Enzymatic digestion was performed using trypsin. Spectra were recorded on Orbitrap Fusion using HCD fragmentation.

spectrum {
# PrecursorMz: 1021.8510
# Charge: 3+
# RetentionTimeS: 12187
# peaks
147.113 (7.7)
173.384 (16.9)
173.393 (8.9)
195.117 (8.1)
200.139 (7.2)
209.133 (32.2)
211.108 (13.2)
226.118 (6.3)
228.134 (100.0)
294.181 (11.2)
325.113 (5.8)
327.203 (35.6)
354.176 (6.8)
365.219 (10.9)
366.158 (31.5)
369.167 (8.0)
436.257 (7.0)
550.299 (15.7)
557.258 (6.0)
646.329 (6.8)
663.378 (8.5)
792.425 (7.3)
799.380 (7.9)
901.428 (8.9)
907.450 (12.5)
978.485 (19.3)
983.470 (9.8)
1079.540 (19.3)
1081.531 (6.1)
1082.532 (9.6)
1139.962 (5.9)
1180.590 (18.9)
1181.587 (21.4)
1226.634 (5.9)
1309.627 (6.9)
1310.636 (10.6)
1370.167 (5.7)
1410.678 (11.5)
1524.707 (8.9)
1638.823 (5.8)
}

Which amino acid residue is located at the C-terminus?
Residue: lysine (K).

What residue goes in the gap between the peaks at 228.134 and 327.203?
Between the peaks lies a gap of 99.069, matching valine (V), for which the residue mass is 99.068.

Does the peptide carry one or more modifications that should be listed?
Negative.

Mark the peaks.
{"147.11": "y1 +K", "294.18": "y2 +F", "365.22": "y3 +A", "436.26": "y4 +A", "550.30": "y5 +N", "663.38": "y6 +I", "792.43": "y7 +E", "907.45": "y8 +D", "978.49": "y9 +A", "1079.54": "y10 +T", "1180.59": "y11 +T", "1309.63": "y12 +E", "1410.68": "y13 +T", "1524.71": "y14 +N", "228.13": "b2 +VQ", "327.20": "b3 +V", "1226.63": "b12", "1082.53": "y20-NH3²⁺", "211.11": "b2-NH3", "1310.64": "b13-NH3", "200.14": "a2", "557.26": "int(PDGSVT)", "1181.59": "y11 isotope"}

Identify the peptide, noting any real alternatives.
1) VQVPDGSVTELTTVLNTETTADEINAAFK, probability 0.99

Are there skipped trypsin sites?
Missed sites: 0.

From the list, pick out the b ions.
b2, b3 and b12.

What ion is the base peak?
m/z 228.134 is identified as b2, representing the first 2 residues (VQ), charge 1+.